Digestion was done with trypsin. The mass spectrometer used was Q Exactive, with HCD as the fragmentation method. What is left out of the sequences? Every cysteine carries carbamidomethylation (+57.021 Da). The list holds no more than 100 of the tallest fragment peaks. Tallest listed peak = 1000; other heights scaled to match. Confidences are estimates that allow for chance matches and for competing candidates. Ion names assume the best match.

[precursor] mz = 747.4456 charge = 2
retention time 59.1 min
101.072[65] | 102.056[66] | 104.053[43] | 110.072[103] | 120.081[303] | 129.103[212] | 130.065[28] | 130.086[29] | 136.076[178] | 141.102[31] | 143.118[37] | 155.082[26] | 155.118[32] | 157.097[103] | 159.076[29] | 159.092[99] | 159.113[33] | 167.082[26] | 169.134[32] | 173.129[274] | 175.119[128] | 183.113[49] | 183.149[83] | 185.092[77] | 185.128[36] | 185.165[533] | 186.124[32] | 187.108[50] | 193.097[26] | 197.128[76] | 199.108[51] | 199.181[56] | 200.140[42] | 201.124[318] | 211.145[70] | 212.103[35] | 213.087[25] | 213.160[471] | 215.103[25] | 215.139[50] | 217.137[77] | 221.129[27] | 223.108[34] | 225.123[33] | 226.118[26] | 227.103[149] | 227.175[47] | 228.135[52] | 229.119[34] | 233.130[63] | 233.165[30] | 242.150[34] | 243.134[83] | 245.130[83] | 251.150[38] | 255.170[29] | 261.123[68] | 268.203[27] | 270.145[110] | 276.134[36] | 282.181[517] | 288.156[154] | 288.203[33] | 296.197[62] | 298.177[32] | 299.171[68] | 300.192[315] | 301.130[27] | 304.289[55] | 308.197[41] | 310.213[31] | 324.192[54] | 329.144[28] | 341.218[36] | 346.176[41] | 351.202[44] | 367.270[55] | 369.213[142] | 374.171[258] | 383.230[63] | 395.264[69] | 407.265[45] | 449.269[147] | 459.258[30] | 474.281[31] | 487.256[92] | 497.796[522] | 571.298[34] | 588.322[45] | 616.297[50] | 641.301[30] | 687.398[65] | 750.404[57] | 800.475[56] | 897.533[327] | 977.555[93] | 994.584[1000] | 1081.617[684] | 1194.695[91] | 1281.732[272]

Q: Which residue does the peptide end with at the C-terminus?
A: R, arginine.

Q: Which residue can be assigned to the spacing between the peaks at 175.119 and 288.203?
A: The spacing of 113.084 matches leucine or isoleucine (L/I), whose residue mass is 113.084.

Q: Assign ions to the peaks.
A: SP-CO internal at 157.097, Imm-W at 159.092, SP-H2O internal at 167.082, LS-CO internal at 173.129, y(1)+ at 175.119, LS-H2O internal at 183.113, PL-CO internal at 183.149, SP internal at 185.092, a(2)+ at 185.165, LS internal at 201.124, PL internal at 211.145, b(2)+ at 213.160, SIS-H2O internal at 270.145, b(3)-H2O+ at 282.181, SIS internal at 288.156, y(2)+ at 288.203, ISP internal at 298.177, b(3)+ at 300.192, NW internal at 301.130, PPL internal at 308.197, PLV internal at 310.213, b(4)-H2O+ at 395.264, PPLV internal at 407.265, y(7)++ at 449.269, y(3)+ at 474.281, y(8)++ at 497.796, y(4)-NH3+ at 571.298, y(4)+ at 588.322, y(5)+ at 687.398, y(6)+ at 800.475, y(7)+ at 897.533, y(8)-NH3+ at 977.555, y(8)+ at 994.584, y(9)+ at 1081.617, y(10)+ at 1194.695, y(11)+ at 1281.732

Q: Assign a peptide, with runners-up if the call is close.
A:
- VLSISPPLVNWLR - almost certain, 99%

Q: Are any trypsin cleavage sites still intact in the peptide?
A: Zero.

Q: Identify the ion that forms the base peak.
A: m/z 994.584 is identified as y(8)+, representing the last 8 residues (PPLVNWLR), charge 1+.

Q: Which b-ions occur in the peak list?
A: b2 and b3.

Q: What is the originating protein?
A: non-specific serine/threonine protein kinase (BOX15_Mlig034205g2, A0A267F857), residues 3212 to 3224; it is shared, with other genes numbering 1.